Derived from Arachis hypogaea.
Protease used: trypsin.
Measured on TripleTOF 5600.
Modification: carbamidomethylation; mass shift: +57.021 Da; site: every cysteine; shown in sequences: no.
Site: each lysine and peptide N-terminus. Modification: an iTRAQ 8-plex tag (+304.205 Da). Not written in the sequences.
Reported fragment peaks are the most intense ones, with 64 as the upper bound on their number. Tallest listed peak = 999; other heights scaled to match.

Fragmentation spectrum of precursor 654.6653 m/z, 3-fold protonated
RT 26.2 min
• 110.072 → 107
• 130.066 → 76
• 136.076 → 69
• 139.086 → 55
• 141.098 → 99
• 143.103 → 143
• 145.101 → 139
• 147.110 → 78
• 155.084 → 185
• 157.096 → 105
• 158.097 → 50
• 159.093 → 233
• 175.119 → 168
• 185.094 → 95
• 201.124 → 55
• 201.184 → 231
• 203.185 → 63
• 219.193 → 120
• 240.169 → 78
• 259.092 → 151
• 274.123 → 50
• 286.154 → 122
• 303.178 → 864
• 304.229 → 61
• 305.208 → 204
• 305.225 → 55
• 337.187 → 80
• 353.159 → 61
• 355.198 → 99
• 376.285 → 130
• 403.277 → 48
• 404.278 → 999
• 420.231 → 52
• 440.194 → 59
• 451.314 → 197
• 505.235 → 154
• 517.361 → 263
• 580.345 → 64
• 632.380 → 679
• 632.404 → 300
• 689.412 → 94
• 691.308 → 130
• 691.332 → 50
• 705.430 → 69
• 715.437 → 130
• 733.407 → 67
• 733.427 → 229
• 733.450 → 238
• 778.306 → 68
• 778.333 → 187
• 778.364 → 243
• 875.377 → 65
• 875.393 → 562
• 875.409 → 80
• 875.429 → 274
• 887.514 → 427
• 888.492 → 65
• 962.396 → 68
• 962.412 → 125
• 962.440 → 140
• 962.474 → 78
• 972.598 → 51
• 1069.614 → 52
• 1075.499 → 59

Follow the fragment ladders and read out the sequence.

Precursor m/z 654.6653 at 3+ works out to 1960.974 Da neutral mass.

y series, C-terminal residue first, counted from water plus a proton (19.018):
y1 175.119: +156.101 = R
y2 303.178: +128.059 = Q
y4 505.235: +202.057 = a gap consistent with D + S
y5 691.308: +186.073 = W
y6 778.333: +87.025 = S
y7 875.393: +97.060 = P
y8 962.440: +87.047 = S
From the last y ion to the intact peptide (MH+): 999.54 = a stretch of undetermined residues

With a proton (1.007) as the starting point, the b ladder from the N-terminus reads:
b1 404.278: +403.271 = V with the terminal +304.21
b2 517.361: +113.083 = L/I
b3 632.404: +115.043 = D
b4 733.450: +101.046 = T
b6 887.514: +154.064 = a gap consistent with G + P

Between the cleavages of b 887.514 and y 962.440, by the precursor mass: 113.03 = L/I

What the steps support is VLDT[154.064 Da]LSPSW[202.057 Da]QR; they leave the rest open. Leu and Ile weigh the same, so both are written L.

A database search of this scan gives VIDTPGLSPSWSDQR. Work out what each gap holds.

154.064: PG, 154.074 by calculation
202.057: SD, 202.059 by calculation
Total: 1961.016 Da calculated, 1960.974 Da from the precursor.

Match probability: 99%
Peak labels:
  404.278 b1
  303.178 y2
  875.393 y7
  887.514 b6
  632.404 b3
  517.361 b2
  733.450 b4
  159.093 imm W
  778.333 y6
  175.119 y1
  505.235 y4
  962.440 y8
  691.308 y5
  715.437 b4-H2O
  376.285 a1
  286.154 y2-NH3
  355.198 int PGLS
  1075.499 y9
  201.124 int LS
  1069.614 b8-H2O